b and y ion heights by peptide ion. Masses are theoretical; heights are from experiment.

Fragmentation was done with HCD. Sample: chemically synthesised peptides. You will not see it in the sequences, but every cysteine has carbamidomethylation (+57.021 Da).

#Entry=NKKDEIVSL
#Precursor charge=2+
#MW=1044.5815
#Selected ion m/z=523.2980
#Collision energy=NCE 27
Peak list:
#1 132.102 | 1400 "y1"
#2 219.134 | 10000 "y2"
#3 243.145 | 400 "b2"
#4 318.202 | 800 "y3"
#5 364.701 | 700 "b6++"
#6 371.240 | 200 "b3"
#7 414.235 | 2600 "b7++"
#8 457.751 | 2400 "b8++"
#9 466.277 | 300 "y8++"
#10 486.267 | 500 "b4"
#11 615.310 | 600 "b5"
#12 728.394 | 2900 "b6"
#13 803.451 | 900 "y7"
#14 827.462 | 7402 "b7"
#15 914.494 | 900 "b8"

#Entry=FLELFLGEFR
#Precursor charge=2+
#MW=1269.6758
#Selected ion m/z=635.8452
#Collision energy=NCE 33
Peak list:
#1 175.119 | 800 "y1"
#2 261.160 | 7700 "b2"
#3 322.187 | 3101 "y2"
#4 390.202 | 4800 "b3"
#5 451.230 | 400 "y3"
#6 503.286 | 1100 "b4"
#7 508.251 | 6001 "y4"
#8 621.336 | 5601 "y5"
#9 650.355 | 300 "b5"
#10 768.404 | 8999 "y6"
#11 881.488 | 6299 "y7"
#12 1010.531 | 10000 "y8"
#13 1123.615 | 900 "y9"

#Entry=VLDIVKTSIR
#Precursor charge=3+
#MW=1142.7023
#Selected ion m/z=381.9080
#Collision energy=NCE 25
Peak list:
#1 175.119 | 500 "y1"
#2 213.160 | 1200 "b2"
#3 288.203 | 100 "y2"
#4 302.692 | 700 "y5++"
#5 328.187 | 700 "b3"
#6 352.227 | 1400 "y6++"
#7 375.235 | 700 "y3"
#8 408.769 | 1899 "y7++"
#9 441.271 | 300 "b4"
#10 466.282 | 10000 "y8++"
#11 476.283 | 3201 "y4"
#12 522.824 | 9102 "y9++"
#13 604.378 | 2900 "y5"
#14 703.446 | 1801 "y6"
#15 816.530 | 200 "y7"

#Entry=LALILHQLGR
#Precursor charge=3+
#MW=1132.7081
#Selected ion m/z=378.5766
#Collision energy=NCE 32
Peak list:
#1 175.119 | 1100 "y1"
#2 185.128 | 5400 "b2"
#3 232.140 | 1200 "y2"
#4 298.213 | 1700 "b3"
#5 305.675 | 10000 "y5++"
#6 345.224 | 2600 "y3"
#7 362.217 | 3501 "y6++"
#8 411.297 | 100 "b4"
#9 418.759 | 1400 "y7++"
#10 473.283 | 7002 "y4"
#11 475.301 | 900 "y8++"
#12 510.819 | 500 "y9++"
#13 610.342 | 8398 "y5"
#14 723.426 | 6899 "y6"
#15 836.510 | 1700 "y7"

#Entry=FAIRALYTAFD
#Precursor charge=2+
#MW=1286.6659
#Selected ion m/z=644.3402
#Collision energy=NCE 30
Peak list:
#1 134.045 | 400 "y1"
#2 219.113 | 2300 "b2"
#3 281.113 | 8198 "y2"
#4 332.197 | 200 "b3"
#5 352.150 | 400 "y3"
#6 418.245 | 200 "b7++"
#7 453.198 | 200 "y4"
#8 468.769 | 700 "b8++"
#9 488.298 | 400 "b4"
#10 504.287 | 200 "b9++"
#11 559.335 | 300 "b5"
#12 616.261 | 200 "y5"
#13 672.419 | 1700 "b6"
#14 835.482 | 2400 "b7"
#15 936.530 | 2600 "b8"
#16 956.484 | 300 "y8"
#17 1007.567 | 10000 "b9"
#18 1069.568 | 300 "y9"
#19 1154.636 | 200 "b10"